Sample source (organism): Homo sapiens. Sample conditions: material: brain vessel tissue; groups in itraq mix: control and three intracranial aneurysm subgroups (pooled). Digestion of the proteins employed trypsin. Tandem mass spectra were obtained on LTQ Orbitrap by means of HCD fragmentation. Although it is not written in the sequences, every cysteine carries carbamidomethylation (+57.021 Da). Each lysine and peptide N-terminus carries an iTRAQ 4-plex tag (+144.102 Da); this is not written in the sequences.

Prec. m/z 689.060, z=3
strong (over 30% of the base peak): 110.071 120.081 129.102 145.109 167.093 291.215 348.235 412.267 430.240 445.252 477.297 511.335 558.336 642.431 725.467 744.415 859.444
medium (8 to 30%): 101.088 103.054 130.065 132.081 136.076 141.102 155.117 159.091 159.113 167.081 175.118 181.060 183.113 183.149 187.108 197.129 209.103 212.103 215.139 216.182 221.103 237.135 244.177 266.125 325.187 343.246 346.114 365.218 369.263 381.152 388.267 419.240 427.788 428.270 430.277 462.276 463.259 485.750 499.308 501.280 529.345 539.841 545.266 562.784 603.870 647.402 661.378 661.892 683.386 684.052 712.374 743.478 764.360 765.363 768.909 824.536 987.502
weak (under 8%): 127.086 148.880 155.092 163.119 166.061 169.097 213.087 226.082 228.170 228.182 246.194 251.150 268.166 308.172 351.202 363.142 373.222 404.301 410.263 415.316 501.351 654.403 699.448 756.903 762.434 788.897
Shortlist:
- VVSVLTVVHQDWLN[Ammonia-loss]GK, probability 75%
Observed mass: 2064.158 Da
Peak identities: 110.071 imm H, 145.109 whole tag, 159.091 imm W, 159.113 internal-VS-28, 169.097 internal-VS-18, 187.108 internal-VS, 197.129 internal-LT-18, 215.139 internal-LT, 216.182 a1, 237.135 internal-VH, 244.177 b1, 266.125 internal-HQ, 291.215 y1, 343.246 b2, 348.235 y2, 381.152 internal-HQD, 412.267 b3-18, 430.277 b3, 445.252 y3, 501.351 a4, 511.335 b4-18, 529.345 b4, 539.841 b9(2+), 558.336 y4, 562.784 y8(2+), 603.870 b10(2+), 642.431 b5, 661.378 b11(2+), 683.386 precursor-17(3+), 712.374 y11(2+), 725.467 b6-18, 743.478 b6, 744.415 y5, 768.909 y12(2+), 824.536 b7-18, 859.444 y6, 987.502 y7